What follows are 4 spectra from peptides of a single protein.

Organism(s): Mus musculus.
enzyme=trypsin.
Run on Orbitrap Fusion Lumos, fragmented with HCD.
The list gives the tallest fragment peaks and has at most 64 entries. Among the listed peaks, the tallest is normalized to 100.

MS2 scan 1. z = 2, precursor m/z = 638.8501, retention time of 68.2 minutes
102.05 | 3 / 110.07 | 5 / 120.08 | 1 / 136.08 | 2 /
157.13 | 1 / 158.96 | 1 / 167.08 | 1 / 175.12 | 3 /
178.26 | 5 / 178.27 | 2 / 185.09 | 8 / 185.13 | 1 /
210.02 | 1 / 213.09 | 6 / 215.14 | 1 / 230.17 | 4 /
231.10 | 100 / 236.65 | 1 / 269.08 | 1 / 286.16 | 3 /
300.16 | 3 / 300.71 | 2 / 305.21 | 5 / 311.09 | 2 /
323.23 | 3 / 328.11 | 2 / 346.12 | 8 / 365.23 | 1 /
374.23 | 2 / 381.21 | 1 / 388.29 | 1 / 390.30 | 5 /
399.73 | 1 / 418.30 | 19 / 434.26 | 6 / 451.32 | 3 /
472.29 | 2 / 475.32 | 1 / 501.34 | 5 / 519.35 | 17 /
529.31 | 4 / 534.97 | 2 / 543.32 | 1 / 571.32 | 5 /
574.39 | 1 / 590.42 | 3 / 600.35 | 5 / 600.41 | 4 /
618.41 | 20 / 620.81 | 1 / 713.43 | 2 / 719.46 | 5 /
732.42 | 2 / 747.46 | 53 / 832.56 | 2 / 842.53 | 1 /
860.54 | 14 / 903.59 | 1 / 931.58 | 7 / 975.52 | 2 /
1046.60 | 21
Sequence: [+304.2071]-LTVELADPD
Confidence: very strong
Annotated peaks: 102.05 -> imm(E), 157.13 -> internal LA-CO, 185.13 -> internal LA, 213.09 -> y(2)-H2O, 231.10 -> y(2), 300.16 -> internal LAD, 305.21 -> tag ion, 328.11 -> y(3)-H2O, 346.12 -> y(3), 390.30 -> a(1), 418.30 -> b(1), 501.34 -> b(2)-H2O, 519.35 -> b(2), 590.42 -> a(3), 600.41 -> b(3)-H2O, 618.41 -> b(3), 719.46 -> a(4), 747.46 -> b(4), 842.53 -> b(5)-H2O, 860.54 -> b(5), 903.59 -> a(6), 931.58 -> b(6), 1046.60 -> b(7)

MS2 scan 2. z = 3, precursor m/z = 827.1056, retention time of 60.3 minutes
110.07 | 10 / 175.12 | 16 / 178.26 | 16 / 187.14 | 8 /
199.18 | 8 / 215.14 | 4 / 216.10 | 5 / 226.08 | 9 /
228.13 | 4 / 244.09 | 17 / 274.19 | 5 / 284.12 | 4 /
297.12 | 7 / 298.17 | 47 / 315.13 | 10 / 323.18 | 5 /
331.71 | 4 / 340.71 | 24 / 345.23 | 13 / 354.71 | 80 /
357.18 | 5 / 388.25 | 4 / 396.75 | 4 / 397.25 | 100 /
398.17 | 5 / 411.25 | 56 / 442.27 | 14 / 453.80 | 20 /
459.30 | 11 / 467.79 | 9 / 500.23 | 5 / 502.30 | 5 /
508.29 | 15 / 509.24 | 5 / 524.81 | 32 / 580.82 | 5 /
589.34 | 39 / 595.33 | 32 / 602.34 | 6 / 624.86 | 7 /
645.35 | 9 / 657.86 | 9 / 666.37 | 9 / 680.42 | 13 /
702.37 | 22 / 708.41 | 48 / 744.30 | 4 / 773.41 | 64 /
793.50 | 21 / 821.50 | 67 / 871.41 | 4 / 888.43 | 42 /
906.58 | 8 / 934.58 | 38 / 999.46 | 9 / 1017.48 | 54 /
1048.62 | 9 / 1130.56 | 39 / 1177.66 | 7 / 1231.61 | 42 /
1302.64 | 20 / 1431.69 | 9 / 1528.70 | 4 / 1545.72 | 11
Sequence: [+304.2071]-HH[+15.9949]LIINEATLEDAGHYAVR
Confidence: strong
Annotated peaks: 110.07 -> imm(H), 175.12 -> y(1), 187.14 -> internal TL-CO, 215.14 -> internal TL, 216.10 -> internal NE-CO, 226.08 -> internal NE-H2O, 228.13 -> internal IN, 244.09 -> internal NE, 274.19 -> y(2), 297.12 -> internal NEA-H2O, 298.17 -> b(2)^2, 315.13 -> internal NEA, 323.18 -> y(5)^2, 345.23 -> y(3), 354.71 -> b(3)^2, 357.18 -> internal INE, 411.25 -> b(4)^2, 442.27 -> b(1), 467.79 -> b(5)^2, 500.23 -> y(9)-H2O^2, 508.29 -> y(4), 509.24 -> y(9)^2, 524.81 -> b(6)^2, 580.82 -> b(7)-NH3^2, 589.34 -> b(7)^2, 595.33 -> b(2), 624.86 -> b(8)^2, 645.35 -> y(5), 666.37 -> b(9)-H2O^2, 680.42 -> a(3), 702.37 -> y(6), 708.41 -> b(3), 773.41 -> y(7), 793.50 -> a(4), 821.50 -> b(4), 871.41 -> y(8)-NH3, 888.43 -> y(8), 906.58 -> a(5), 934.58 -> b(5), 999.46 -> y(9)-H2O, 1017.48 -> y(9), 1048.62 -> b(6), 1130.56 -> y(10), 1177.66 -> b(7), 1231.61 -> y(11), 1302.64 -> y(12), 1431.69 -> y(13), 1528.70 -> y(14)-NH3, 1545.72 -> y(14)

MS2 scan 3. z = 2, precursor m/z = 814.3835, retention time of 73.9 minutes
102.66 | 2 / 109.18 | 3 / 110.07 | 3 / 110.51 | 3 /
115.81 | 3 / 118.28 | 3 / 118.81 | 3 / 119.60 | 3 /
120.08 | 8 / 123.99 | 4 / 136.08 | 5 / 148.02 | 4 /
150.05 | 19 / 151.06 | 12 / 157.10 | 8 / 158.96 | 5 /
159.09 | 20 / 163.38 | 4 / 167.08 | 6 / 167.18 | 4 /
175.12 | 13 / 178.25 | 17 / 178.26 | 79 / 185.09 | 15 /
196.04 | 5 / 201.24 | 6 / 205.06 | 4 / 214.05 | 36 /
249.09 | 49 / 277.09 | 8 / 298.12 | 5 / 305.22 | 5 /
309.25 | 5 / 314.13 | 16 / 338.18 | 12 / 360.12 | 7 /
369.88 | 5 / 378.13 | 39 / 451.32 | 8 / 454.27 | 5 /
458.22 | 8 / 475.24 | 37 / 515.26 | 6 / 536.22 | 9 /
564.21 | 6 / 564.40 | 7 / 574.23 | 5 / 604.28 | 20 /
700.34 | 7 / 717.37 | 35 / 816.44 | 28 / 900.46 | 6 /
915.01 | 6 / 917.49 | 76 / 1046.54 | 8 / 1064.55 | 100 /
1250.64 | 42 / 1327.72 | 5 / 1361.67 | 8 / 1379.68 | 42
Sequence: TM[+15.9949]EWFTVLEHYR
Confidence: very strong
Annotated peaks: 110.07 -> imm(H), 120.08 -> imm(F), 136.08 -> imm(Y), 159.09 -> imm(W), 175.12 -> y(1), 185.09 -> b(2)-CH4SO, 249.09 -> b(2), 277.09 -> internal M[+15.9949]E, 314.13 -> b(3)-CH4SO, 338.18 -> y(2), 360.12 -> b(3)-H2O, 378.13 -> b(3), 458.22 -> y(3)-NH3, 475.24 -> y(3), 536.22 -> a(4), 564.21 -> b(4), 604.28 -> y(4), 700.34 -> y(5)-NH3, 717.37 -> y(5), 816.44 -> y(6), 900.46 -> y(7)-NH3, 917.49 -> y(7), 1046.54 -> y(8)-H2O, 1064.55 -> y(8), 1250.64 -> y(9), 1361.67 -> y(10)-H2O, 1379.68 -> y(10)

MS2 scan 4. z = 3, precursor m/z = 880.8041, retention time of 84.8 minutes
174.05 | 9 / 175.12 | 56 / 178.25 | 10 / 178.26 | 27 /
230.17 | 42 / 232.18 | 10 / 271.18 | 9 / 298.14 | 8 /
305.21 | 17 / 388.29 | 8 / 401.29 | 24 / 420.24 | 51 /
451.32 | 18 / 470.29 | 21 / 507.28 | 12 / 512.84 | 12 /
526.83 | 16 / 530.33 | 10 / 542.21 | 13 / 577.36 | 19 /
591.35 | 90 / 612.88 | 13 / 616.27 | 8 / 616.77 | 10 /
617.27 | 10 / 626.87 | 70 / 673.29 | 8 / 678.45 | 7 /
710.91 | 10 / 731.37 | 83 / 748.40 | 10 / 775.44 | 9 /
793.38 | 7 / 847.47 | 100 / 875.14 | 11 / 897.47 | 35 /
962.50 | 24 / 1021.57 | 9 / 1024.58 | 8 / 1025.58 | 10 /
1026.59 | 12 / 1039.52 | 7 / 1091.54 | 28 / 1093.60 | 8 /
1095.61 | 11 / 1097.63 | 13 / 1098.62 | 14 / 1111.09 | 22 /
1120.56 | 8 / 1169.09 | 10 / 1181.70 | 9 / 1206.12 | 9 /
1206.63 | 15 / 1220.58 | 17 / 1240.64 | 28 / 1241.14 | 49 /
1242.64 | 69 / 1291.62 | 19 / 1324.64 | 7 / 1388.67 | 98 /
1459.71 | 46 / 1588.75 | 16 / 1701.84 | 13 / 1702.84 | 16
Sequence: [+304.2071]-DSK[+304.2071]LEAPAEEDVW[+31.9898]EILR
Confidence: strong
Annotated peaks: 175.12 -> y(1), 271.18 -> y(2)-NH3, 298.14 -> internal EAP, 305.21 -> tag ion, 401.29 -> y(3), 420.24 -> b(1), 470.29 -> b(3)^2, 507.28 -> b(2), 526.83 -> b(4)^2, 530.33 -> y(4), 542.21 -> internal PAEED, 591.35 -> b(5)^2, 626.87 -> b(6)^2, 710.91 -> b(8)^2, 731.37 -> y(5)-NH3, 748.40 -> y(5), 775.44 -> b(9)^2, 847.47 -> y(6), 875.14 -> p-NH3^3, 897.47 -> b(11)^2, 962.50 -> y(7), 1091.54 -> y(8), 1111.09 -> y(16)^2, 1120.56 -> b(14)^2, 1181.70 -> b(5), 1220.58 -> y(9), 1291.62 -> y(10), 1388.67 -> y(11), 1459.71 -> y(12), 1588.75 -> y(13), 1701.84 -> y(14), 1702.84 -> y(14) 13C

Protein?
Myosin-binding protein C, cardiac-type (Mybpc3, O70468).

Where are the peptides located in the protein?
DSKLEAPAEEDVWEILR (306-322), LTVELADPD (379-387), HHLIINEATLEDAGHYAVR (506-524), TMEWFTVLEHYR (1105-1116).

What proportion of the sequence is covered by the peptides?
The peptides include 57 of the 1270 residues of the protein (4%).